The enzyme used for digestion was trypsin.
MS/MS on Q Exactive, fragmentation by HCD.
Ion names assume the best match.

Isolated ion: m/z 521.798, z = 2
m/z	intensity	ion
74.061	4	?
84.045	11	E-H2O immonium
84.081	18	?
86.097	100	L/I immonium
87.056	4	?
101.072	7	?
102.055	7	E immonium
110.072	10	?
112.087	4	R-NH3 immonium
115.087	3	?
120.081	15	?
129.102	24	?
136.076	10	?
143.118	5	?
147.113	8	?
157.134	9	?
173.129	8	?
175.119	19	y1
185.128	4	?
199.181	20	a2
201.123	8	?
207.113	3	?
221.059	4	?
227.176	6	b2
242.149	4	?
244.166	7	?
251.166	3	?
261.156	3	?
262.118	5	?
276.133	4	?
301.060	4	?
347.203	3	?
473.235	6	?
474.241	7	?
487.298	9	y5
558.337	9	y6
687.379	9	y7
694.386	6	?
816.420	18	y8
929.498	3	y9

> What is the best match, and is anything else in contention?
{"LLEEAGGVVR": "99%"}

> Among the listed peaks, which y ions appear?
y1, y5, y6, y7, y8 and y9.

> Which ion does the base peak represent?
That's L/I immonium at m/z 86.097, in other words the immonium ion of leucine or isoleucine.

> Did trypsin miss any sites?
It has none.